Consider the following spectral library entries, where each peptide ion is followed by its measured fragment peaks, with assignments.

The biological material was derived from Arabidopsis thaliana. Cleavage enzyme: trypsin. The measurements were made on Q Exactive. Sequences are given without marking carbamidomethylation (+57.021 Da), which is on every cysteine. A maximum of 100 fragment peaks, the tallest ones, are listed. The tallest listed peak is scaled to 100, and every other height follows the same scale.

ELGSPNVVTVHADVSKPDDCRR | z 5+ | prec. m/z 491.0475
365.232; 9
369.178; 8 b4-H2O
409.681; 16 y6++
413.806; 11
467.246; 7
473.729; 6 y7++
479.893; 11
485.895; 88 y12+++
512.755; 18
517.012; 63
518.921; 20 y13+++
524.244; 4
535.265; 4
540.268; 4
546.602; 8
549.276; 9
552.605; 61 y14+++
554.271; 5
556.937; 11
563.279; 23
566.782; 36 y9++
579.623; 11
580.281; 7 b6-H2O
585.623; 67 y15+++
586.844; 7
592.336; 3
598.285; 11 b6
606.281; 7 y4
615.296; 7 y10-H2O++
618.656; 26 y16+++
620.323; 21
624.297; 44 y10++
636.810; 9
638.326; 4
643.854; 6
645.649; 2
651.314; 11
656.668; 22 y17+++
659.811; 100 y11++
679.352; 5 b7-H2O
683.339; 4
689.007; 10 y18+++
691.353; 14
697.352; 4 b7
710.343; 2
714.353; 3
719.340; 13 y12-H2O++
728.347; 85 y12++
753.902; 4
768.870; 4 y13-H2O++
777.872; 26 y13++
801.340; 7 y6-NH3
819.388; 10 y14-H2O++
828.402; 59 y14++
833.393; 2
838.435; 7
850.407; 4
868.930; 6 y15-H2O++
877.938; 31 y15++
882.929; 9
927.468; 6 y16++
965.434; 3
1165.547; 5
Match confidence: very strong, 99%

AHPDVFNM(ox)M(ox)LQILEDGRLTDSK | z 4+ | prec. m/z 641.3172
388.713; 14 y7++
391.184; 12 b7++
456.188; 12 b8-NH3++
464.707; 42 b8++
492.260; 5 a5
510.755; 11 y9++
520.257; 28 b5
529.709; 7 b9-NH3++
538.223; 12 b9++
543.294; 15
558.280; 8
567.296; 44 y10++
573.272; 12 internal-PDVFN
581.289; 3
623.842; 46 y11++
639.328; 6 a6
656.307; 6
658.319; 8
667.322; 32 b6
678.858; 57 y12-H2O++
687.872; 43 y12++
692.862; 5
703.279; 3
710.349; 5
720.297; 12
726.887; 5
737.371; 6
744.408; 43 y13++
749.400; 6
753.362; 6
758.384; 15
764.055; 17
776.431; 35 y7
781.365; 64 b7
785.411; 10
787.360; 16
803.342; 5
817.930; 19 y14++
846.483; 11
851.364; 5
859.448; 8
864.403; 7 b8-CH4SO
873.435; 7 y8-H2O
891.456; 35 y8
900.445; 36
916.459; 13
928.397; 32 b8
949.483; 7
983.429; 8
990.003; 12
996.999; 9
1002.487; 17 y9-H2O
1005.487; 8
1011.439; 9 b9-CH4SO
1013.532; 34
1020.499; 71 y9
1028.999; 11
1075.436; 21 b9
1115.575; 10 y10-H2O
1124.564; 25
1133.585; 100 y10
1141.587; 31
1143.567; 15
1228.634; 13
1246.669; 60 y11
1254.678; 24
1374.725; 14 y12
Match confidence: very strong, 99%

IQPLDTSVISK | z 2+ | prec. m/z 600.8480
480.273; 25 y9++
533.327; 4 y5
535.309; 5
595.309; 11
613.327; 9
614.868; 3
634.380; 6 y6
678.886; 21
708.395; 2
726.407; 7
735.424; 28
749.407; 15 y7
799.473; 7
813.439; 2
862.493; 10 y8
941.537; 4 y9-H2O
959.543; 100 y9
Match confidence: very strong, 99%

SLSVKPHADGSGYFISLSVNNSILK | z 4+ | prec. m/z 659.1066
369.211; 11 b4-H2O
460.314; 7 y4
468.243; 4
484.219; 5
496.765; 4 b10++
502.228; 5
531.273; 4 b11-H2O++
536.268; 6
540.280; 5 b11++
550.268; 8
559.786; 30 b12-H2O++
568.790; 48 b12++
574.356; 8 y5
580.283; 4
588.308; 5
597.295; 5
615.314; 4
623.797; 8
636.324; 90
641.316; 8 b13-H2O++
650.322; 81 b13++
671.366; 3 y6-NH3
680.339; 5
688.403; 42 y6
692.398; 9
700.860; 7
709.862; 34
714.851; 9 b14-H2O++
723.854; 83 b14++
731.411; 28
749.432; 3 b7
756.911; 24
766.400; 5
780.403; 17 b15++
785.326; 7
787.471; 30 y7
814.909; 39 b16-H2O++
823.919; 14 b16++
857.474; 8 y8-NH3
874.503; 100 y8
913.427; 10
932.390; 5
936.458; 9
987.587; 29 y9
1056.601; 9 y10-H2O
1060.490; 18
1071.530; 9
1074.620; 65 y10
1099.524; 18
1136.572; 16 b12
1246.590; 27
1299.638; 33 b13
1446.723; 20 b14
Match confidence: very strong, 99%

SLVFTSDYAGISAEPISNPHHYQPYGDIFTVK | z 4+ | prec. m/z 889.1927
389.187; 4
412.223; 2 internal-PISN
433.170; 3 internal-PYGD
494.306; 2 y4
537.763; 2
547.805; 3
557.268; 1
607.387; 4 y5
613.865; 2
621.408; 2
646.328; 1 internal-PISNPH
656.314; 2
662.325; 2
667.296; 2
678.433; 2
705.029; 8 y18+++
708.322; 2
722.389; 1
731.409; 3
734.363; 2 y12++
753.850; 5
758.419; 2
779.431; 5 y7
783.387; 3
802.389; 4
810.388; 2
828.392; 1
832.449; 3
837.014; 2
851.422; 8 y14++
855.392; 2
864.385; 2
884.458; 5
913.446; 2 b8
925.435; 6
934.444; 4
945.486; 7
951.963; 17 y16++
954.457; 2
958.829; 3
966.458; 2 b9-H2O
974.460; 3
978.162; 3
984.496; 3
1008.530; 12
1012.484; 2
1016.565; 4
1023.477; 3 b10-H2O
1039.542; 22 y9
1041.496; 11 b10
1045.559; 4
1048.018; 9 y18-H2O++
1057.032; 100 y18++
1069.501; 2
1074.518; 12
1111.551; 5
1112.545; 11 b21++
1121.553; 13 y19++
1150.614; 18
1157.072; 23 y20++
1192.084; 6 y21-NH3++
1200.590; 84 y21++
1203.580; 3
1226.720; 27
1257.130; 16 y22++
1285.637; 41 y23++
1311.621; 6
1321.156; 19 y24++
1330.668; 14 y11
1361.643; 4
1402.669; 10 y25++
1442.703; 7
1467.726; 10 y12
1701.833; 14 y14
Match confidence: very strong, 99%